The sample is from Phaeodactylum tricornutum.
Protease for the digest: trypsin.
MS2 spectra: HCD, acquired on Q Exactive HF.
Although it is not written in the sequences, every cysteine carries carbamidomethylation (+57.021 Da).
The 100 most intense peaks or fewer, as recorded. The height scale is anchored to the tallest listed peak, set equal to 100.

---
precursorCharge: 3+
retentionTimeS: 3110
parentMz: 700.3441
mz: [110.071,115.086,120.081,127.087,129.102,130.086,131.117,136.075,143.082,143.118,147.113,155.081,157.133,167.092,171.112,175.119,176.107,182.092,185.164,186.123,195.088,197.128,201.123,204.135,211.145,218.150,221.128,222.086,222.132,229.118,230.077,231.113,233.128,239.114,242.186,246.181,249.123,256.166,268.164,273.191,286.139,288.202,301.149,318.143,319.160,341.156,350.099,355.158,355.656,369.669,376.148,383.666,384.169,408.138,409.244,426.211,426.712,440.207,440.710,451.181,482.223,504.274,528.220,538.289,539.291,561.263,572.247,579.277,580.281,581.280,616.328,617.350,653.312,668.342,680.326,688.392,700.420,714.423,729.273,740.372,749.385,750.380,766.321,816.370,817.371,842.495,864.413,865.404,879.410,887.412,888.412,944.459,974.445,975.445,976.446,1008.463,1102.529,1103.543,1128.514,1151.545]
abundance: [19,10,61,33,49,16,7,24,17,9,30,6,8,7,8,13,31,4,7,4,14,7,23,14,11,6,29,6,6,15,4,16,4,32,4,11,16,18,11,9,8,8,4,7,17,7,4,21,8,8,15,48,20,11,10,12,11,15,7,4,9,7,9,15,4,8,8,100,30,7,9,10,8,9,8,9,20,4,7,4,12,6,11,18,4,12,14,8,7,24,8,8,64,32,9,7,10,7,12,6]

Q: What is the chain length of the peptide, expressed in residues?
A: 19 residues.

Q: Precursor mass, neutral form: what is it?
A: By the relation M = (m/z − 1.00728) × 3, M is 2098.010 Da.

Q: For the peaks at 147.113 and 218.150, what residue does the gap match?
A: Here the gap is 71.037, a match for alanine (A) with its residue mass of 71.037.

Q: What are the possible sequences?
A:
1. THFADHGIVIDNVSM[+15.9949]DIAK [99%]

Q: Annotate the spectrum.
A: 147.113 [y1]; 218.150 [y2]; 680.326 [y6]; 1008.463 [y9]; 239.114 [b2]; 229.118 [b4^2+]; 572.247 [b5]; 355.158 [b6^2+]; 766.321 [b7]; 383.666 [b7^2+]; 879.410 [b8]; 440.207 [b8^2+]; 129.102 [y1-H2O]; 130.086 [y1-NH3]; 201.123 [y2-NH3]; 616.328 [y6-CH4SO]; 301.149 [int(NVS)]; 350.099 [int(SM[+15.9949]D)]; 110.071 [immonium H]; 120.081 [immonium F]; 355.656 [b6^2+ 13C]; 384.169 [b7^2+ 13C]; 440.710 [b8^2+ 13C]